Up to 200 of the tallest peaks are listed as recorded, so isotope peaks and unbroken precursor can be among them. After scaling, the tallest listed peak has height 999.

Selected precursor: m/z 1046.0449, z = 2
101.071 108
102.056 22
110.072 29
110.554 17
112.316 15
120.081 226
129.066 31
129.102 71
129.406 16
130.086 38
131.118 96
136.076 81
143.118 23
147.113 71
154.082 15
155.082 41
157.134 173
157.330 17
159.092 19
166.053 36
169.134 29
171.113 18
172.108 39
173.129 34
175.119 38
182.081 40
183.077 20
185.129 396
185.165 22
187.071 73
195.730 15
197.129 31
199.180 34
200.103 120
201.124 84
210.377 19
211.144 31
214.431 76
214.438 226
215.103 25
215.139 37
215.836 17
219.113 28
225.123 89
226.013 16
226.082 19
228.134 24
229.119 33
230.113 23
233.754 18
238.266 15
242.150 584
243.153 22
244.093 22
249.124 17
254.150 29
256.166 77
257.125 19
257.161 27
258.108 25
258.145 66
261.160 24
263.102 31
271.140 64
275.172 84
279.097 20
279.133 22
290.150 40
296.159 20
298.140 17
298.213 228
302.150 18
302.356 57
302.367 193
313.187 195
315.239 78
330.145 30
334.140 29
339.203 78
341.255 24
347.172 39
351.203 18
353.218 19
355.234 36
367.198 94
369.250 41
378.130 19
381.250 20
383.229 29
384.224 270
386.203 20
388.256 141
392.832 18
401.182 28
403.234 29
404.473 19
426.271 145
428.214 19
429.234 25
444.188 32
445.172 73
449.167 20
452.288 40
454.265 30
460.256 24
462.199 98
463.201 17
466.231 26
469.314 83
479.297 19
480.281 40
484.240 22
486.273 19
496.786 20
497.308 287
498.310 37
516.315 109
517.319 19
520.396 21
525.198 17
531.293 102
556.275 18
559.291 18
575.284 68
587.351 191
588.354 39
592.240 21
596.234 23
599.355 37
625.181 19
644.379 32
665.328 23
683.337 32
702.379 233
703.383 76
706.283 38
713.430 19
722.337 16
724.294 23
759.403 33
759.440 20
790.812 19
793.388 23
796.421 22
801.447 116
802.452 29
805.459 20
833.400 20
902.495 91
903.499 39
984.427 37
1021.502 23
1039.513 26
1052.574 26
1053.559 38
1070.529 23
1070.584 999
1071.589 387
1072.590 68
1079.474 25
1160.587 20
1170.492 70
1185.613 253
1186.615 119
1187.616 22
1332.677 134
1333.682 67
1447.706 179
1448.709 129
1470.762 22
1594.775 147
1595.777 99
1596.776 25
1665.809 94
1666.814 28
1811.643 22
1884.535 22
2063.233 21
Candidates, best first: {"AIIQAFDFDPATVDAQLQK": "99%"}
Modifications: none | Formula: C95H147N23O30 | Theoretical neutral mass: 2090.0684 Da | Error: +3.3 ppm | Share of listed intensity explained: 66% | Bonds covered: 16 of 18 | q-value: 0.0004 | Measured neutral mass: 2090.075 Da | Stretches of unproven order: A1-I2, P10-A11
Fragment matches: Imm-Q (101.07), Imm-F (120.08), y1-18 (129.10), y1-17 (130.09), y1 (147.11), a2 (157.13), internal QA-28 (172.11), internal TV-28 (173.13), b2 (185.13), internal DA (187.07), internal QA (200.10), internal TV (201.12), internal VD (215.10), internal AF (219.11), internal IQ (242.15), internal IQ isotope (243.15), y2-18 (257.16), y2-17 (258.15), internal FD (263.10), y2 (275.17), b3 (298.21), internal IQA (313.19), internal AFD (334.14), internal QAF (347.17), internal IIQ (355.23), internal DFD (378.13), y3 (388.26), b4 (426.27), internal DAQL (428.21), internal IQAF (460.26), internal QAFD (462.20), internal QAFD isotope (463.20), a5 (469.31), b5-18 (479.30), b5-17 (480.28), internal PATVD (484.24), b5 (497.31), b5 isotope (498.31), y4 (516.32), y4 isotope (517.32), internal FDFD (525.20), y5 (587.35), y5 isotope (588.35), b6 (644.38), y6 (702.38), y6 isotope (703.38), b7 (759.40), y7 (801.45), y7 isotope (802.45), y8 (902.50), y8 isotope (903.50), b9 (1021.50), y10-18 (1052.57), y10-17 (1053.56), y10 (1070.58), y10 isotope (1071.59), y10 2nd isotope (1072.59), y11 (1185.61), y11 isotope (1186.62), y11 2nd isotope (1187.62), y12 (1332.68), y12 isotope (1333.68), y13 (1447.71), y13 isotope (1448.71), y14 (1594.78), y14 isotope (1595.78), y14 2nd isotope (1596.78), y15 (1665.81), y15 isotope (1666.81)

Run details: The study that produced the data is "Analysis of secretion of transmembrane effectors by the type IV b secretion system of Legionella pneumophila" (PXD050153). Taxon: Legionella pneumophila. Proteins were digested with trypsin. Run on Q Exactive, fragmented with HCD.